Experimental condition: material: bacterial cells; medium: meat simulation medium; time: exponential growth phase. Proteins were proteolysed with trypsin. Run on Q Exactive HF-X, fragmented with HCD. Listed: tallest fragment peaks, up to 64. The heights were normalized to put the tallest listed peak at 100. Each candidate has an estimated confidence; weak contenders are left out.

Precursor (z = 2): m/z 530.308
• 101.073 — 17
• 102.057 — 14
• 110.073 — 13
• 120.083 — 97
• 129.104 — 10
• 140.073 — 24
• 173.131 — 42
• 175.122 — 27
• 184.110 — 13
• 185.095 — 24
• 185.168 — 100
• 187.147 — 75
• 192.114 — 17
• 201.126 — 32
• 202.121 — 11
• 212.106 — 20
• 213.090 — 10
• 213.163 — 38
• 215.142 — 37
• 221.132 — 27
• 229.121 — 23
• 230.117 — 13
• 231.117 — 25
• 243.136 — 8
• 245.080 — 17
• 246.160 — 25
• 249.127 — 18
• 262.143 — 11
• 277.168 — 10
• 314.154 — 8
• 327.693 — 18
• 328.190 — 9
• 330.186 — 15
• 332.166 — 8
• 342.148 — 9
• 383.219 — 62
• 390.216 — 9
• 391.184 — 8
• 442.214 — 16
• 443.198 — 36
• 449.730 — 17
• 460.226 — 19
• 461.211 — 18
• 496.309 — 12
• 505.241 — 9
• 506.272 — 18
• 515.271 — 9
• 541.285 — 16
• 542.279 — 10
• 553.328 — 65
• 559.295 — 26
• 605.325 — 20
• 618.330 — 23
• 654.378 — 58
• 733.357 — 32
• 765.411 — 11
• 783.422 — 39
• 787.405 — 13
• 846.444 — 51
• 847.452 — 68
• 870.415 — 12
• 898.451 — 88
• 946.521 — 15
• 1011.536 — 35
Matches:
1. IVLETLEDK, 0.99
Monoisotopic mass: 1058.5859 Da; Intensity explained: 17%; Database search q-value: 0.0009; Precursor neutral mass: 1058.601 Da; Order not shown by the fragments: L3-E4, T5-L6, D8-K9
Peaks accounted for:
• 101.073 — 17 unassigned
• 102.057 — 14 immonium E
• 110.073 — 13 unassigned
• 120.083 — 97 unassigned
• 129.104 — 10 y(1)-H2O
• 140.073 — 24 unassigned
• 173.131 — 42 unassigned
• 175.122 — 27 unassigned
• 184.110 — 13 unassigned
• 185.095 — 24 unassigned
• 185.168 — 100 a(2)
• 187.147 — 75 unassigned
• 192.114 — 17 unassigned
• 201.126 — 32 unassigned
• 202.121 — 11 unassigned
• 212.106 — 20 unassigned
• 213.090 — 10 unassigned
• 213.163 — 38 b(2)
• 215.142 — 37 unassigned
• 221.132 — 27 unassigned
• 229.121 — 23 unassigned
• 230.117 — 13 unassigned
• 231.117 — 25 unassigned
• 243.136 — 8 unassigned
• 245.080 — 17 unassigned
• 246.160 — 25 unassigned
• 249.127 — 18 unassigned
• 262.143 — 11 y(2)
• 277.168 — 10 unassigned
• 314.154 — 8 unassigned
• 327.693 — 18 unassigned
• 328.190 — 9 unassigned
• 330.186 — 15 unassigned
• 332.166 — 8 unassigned
• 342.148 — 9 unassigned
• 383.219 — 62 unassigned
• 390.216 — 9 unassigned
• 391.184 — 8 y(3)
• 442.214 — 16 unassigned
• 443.198 — 36 unassigned
• 449.730 — 17 unassigned
• 460.226 — 19 unassigned
• 461.211 — 18 unassigned
• 496.309 — 12 unassigned
• 505.241 — 9 unassigned
• 506.272 — 18 unassigned
• 515.271 — 9 unassigned
• 541.285 — 16 unassigned
• 542.279 — 10 unassigned
• 553.328 — 65 unassigned
• 559.295 — 26 unassigned
• 605.325 — 20 y(5)
• 618.330 — 23 unassigned
• 654.378 — 58 unassigned
• 733.357 — 32 unassigned
• 765.411 — 11 unassigned
• 783.422 — 39 unassigned
• 787.405 — 13 unassigned
• 846.444 — 51 unassigned
• 847.452 — 68 y(7)
• 870.415 — 12 unassigned
• 898.451 — 88 unassigned
• 946.521 — 15 y(8)
• 1011.536 — 35 unassigned
Likely also present: TLLDIDNTR, charge 2, m/z 530.79; its peaks: 175.122 = y(1); 215.142 = b(2); 390.216 = y(3); 505.241 = y(4); 618.330 = y(5); 733.357 = y(6); 846.444 = y(7)